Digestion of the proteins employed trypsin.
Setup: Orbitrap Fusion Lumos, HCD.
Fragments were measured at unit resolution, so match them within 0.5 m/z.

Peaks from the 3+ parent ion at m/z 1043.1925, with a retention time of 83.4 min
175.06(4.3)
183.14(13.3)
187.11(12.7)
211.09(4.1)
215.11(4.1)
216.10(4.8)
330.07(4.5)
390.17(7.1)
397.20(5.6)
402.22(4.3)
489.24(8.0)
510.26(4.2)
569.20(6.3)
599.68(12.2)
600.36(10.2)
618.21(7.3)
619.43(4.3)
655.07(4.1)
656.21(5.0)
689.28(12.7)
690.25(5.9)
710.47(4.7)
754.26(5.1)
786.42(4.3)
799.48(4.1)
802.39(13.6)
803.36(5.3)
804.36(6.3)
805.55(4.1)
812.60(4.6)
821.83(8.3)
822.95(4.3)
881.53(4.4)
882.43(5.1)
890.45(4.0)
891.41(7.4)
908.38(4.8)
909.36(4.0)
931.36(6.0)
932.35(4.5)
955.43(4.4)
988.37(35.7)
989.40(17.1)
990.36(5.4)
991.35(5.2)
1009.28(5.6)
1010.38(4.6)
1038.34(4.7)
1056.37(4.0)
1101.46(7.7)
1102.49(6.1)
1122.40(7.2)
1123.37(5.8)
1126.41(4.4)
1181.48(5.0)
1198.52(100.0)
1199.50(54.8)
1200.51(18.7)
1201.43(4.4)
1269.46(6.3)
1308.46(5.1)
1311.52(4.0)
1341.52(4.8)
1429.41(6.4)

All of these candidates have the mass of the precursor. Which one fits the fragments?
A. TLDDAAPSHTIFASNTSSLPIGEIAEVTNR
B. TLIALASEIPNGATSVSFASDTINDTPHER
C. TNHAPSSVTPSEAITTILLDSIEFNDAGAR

Option A. How many b and y ions does each candidate match? 22 for A, 8 for B and 5 for C.

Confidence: 99%
Peaks accounted for:
| m/z | ion |
|---|---|
| 1198.52 | y11 |
| 1199.50 | y11 M+1 |
| 988.37 | y9 |
| 989.40 | y9 M+1 |
| 802.39 | y7 |
| 187.11 | a2 |
| 689.28 | y6 |
| 599.68 | y11++ |
| 821.83 | b16++ |
| 489.24 | y4 |
| 1101.46 | y10 |
| 618.21 | y5 |
| 1122.40 | b11 |
| 390.17 | y3 |
| 569.20 | b6-H2O |
| 1269.46 | b12 |
| 1102.49 | y10 M+1 |
| 931.36 | y8 |
| 690.25 | y6 M+1 |
| 1123.37 | b11 M+1 |
| 1009.28 | b10 |
| 803.36 | y7 M+1 |
| 1181.48 | y11-NH3 |
| 908.38 | b9 |
| 1010.38 | b10 M+1 |
| 330.07 | b3 |
| 932.35 | y8 M+1 |
| 175.06 | y1 |
| 215.11 | b2 |